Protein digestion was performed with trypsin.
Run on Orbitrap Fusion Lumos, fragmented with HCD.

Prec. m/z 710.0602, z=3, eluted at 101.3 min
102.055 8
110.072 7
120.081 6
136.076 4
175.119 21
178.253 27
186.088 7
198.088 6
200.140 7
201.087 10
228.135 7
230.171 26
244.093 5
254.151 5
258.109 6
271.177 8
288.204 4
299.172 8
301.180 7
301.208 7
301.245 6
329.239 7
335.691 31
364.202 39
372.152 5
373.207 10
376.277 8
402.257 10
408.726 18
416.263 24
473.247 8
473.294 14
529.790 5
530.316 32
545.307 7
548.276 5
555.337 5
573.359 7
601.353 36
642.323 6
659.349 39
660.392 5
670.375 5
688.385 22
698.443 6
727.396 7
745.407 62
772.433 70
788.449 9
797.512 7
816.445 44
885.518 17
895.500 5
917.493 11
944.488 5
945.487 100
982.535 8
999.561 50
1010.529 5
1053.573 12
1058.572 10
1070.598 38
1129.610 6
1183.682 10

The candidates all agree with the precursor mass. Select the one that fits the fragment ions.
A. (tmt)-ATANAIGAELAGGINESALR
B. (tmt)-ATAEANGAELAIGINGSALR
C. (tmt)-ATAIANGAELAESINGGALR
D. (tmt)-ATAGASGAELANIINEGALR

Answer: D, (tmt)-ATAGASGAELANIINEGALR. Matched b and y ions: 5 for A, 5 for B, 6 for C and 21 for D.

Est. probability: 0.99
Peak labels: 945.487: b(9); 772.433: y(7); 745.407: b(7); 999.561: y(9); 816.445: b(8); 659.349: y(6); 1070.598: y(10); 601.353: b(5); 530.316: b(4); 230.171: whole tag; 416.263: y(4); 688.385: b(6); 175.119: y(1); 885.518: y(8); 473.294: b(3); 1053.573: y(10)-NH3; 917.493: a(9); 1058.572: b(10); 1183.682: y(11); 402.257: b(2); 201.087: int. AE; 788.449: a(8); 299.172: int. LAN; 102.055: immonium E; 982.535: y(9)-NH3; 271.177: y(2)-NH3; 545.307: y(5); 727.396: b(7)-H2O; 200.140: int. NI-CO; 301.208: b(1); 573.359: a(5); 228.135: int. NI; 186.088: int. AN; 258.109: int. GAE; 642.323: y(6)-NH3; 1129.610: b(11); 670.375: b(6)-H2O; 660.392: a(6); 244.093: int. NE; 372.152: int. NEGA; 288.204: y(2)